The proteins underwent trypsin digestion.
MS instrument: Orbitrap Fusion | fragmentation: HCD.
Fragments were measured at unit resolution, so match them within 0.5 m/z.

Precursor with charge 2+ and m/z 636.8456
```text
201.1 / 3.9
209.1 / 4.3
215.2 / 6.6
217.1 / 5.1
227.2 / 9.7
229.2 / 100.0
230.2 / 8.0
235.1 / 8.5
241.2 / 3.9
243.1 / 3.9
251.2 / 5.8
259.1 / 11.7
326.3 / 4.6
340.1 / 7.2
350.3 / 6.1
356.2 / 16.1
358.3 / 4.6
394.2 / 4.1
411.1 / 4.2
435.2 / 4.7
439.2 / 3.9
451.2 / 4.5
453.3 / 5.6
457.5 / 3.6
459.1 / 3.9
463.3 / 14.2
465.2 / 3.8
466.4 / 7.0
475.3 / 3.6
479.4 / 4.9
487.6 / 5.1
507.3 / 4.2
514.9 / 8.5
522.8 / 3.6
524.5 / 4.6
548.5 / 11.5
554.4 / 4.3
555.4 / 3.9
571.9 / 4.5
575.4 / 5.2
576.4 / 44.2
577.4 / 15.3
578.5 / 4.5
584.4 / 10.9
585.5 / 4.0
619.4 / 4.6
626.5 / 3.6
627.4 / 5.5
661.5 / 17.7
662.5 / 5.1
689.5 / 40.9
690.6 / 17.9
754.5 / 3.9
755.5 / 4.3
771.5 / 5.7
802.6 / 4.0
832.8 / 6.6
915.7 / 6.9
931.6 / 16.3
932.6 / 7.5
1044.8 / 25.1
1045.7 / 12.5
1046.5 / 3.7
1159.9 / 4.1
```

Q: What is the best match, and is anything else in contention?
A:
1. IPEVHIPEEPI 95%

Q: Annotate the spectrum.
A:
| m/z | ion |
|---|---|
| 229.2 | y2 |
| 358.3 | y3 |
| 584.4 | y5 |
| 1159.9 | y10 |
| 576.4 | b5 |
| 689.5 | b6 |
| 1044.8 | b9 |
| 548.5 | a5 |
| 661.5 | a6 |
| 577.4 | b5 M+1 |
| 585.5 | y5 M+1 |
| 690.6 | b6 M+1 |
| 1045.7 | b9 M+1 |

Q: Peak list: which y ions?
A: y2, y3, y5 and y10.

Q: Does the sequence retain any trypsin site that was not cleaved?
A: Count: 0.